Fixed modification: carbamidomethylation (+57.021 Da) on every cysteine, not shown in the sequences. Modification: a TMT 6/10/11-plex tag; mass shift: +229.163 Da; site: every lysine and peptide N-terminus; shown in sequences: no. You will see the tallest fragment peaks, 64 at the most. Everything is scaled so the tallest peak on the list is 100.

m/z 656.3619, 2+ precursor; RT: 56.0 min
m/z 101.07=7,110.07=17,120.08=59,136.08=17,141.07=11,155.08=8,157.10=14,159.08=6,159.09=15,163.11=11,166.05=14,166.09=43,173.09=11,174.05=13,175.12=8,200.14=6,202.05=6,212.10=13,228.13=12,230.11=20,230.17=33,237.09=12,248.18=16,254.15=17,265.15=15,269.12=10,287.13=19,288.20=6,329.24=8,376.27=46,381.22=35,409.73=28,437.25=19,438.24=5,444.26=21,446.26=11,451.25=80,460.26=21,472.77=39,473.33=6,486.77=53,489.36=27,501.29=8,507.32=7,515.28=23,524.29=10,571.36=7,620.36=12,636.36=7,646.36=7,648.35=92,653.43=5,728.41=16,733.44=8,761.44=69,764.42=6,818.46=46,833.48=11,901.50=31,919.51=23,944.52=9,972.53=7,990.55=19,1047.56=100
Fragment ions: 120.08 [Imm-F], 141.07 [internal GT-H2O], 155.08 [internal TA-H2O], 157.10 [internal GV], 159.08 [internal GT], 166.09 [y1], 173.09 [internal TA], 212.10 [internal GTA-H2O], 228.13 [internal AGV], 230.11 [internal GTA], 230.17 [cleaved tag], 265.15 [y2], 287.13 [internal GTAG], 329.24 [b1], 444.26 [b2], 501.29 [b3], 620.36 [a4], 648.35 [b4], 733.44 [a5], 761.44 [b5], 818.46 [b6], 901.50 [b7-H2O], 919.51 [b7], 972.53 [b8-H2O], 990.55 [b8], 1047.56 [b9]
Interpretation: VDGFIGTAGVF
Confidence: very high, 99%
Mods: only the fixed ones; Error: +1.5 ppm; Explained intensity: 52%; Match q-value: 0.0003; Order not fixed by the main ion series: none

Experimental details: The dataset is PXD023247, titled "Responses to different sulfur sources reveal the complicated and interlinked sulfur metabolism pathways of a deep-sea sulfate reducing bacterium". Material from Oceanidesulfovibrio marinus was analysed. The sample: run type: fraction series; strain: CS1; material: cells. Proteolysis: trypsin. Instrument used: Q Exactive Plus. Fragmentation used: HCD.